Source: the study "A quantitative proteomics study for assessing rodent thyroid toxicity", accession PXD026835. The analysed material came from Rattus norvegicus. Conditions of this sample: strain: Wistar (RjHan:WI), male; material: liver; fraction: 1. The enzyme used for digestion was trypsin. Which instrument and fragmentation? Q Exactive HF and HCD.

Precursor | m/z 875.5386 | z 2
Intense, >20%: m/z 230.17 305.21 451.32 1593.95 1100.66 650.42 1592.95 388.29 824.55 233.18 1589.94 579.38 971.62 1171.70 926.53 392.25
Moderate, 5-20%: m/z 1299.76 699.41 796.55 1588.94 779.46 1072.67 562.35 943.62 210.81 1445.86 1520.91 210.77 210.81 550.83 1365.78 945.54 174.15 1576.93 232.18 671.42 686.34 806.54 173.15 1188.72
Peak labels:
- 451.32: y1
- 579.38: y2
- 650.42: y3
- 779.46: y4
- 926.53: y5
- 392.25: b1
- 824.55: b2
- 971.62: b3
- 1100.66: b4
- 550.83: b4++
- 1171.70: b5
- 1299.76: b6
- 562.35: y2-NH3
- 806.54: b2-H2O
- 796.55: a2
- 943.62: a3
- 1072.67: a4
- 305.21: cleaved tag
Candidate: [TMTpro]-SK[TMTpro]FEAQK[TMTpro]
Estimated confidence: 0.99
PTMs: a TMTpro tag on the N-terminus, a TMTpro tag on K2 and a TMTpro tag on K7; Molecular formula: C61[13C]21H135N13[15N]6O21; Theoretical neutral mass: 1749.0607 Da; Matched intensity: 51%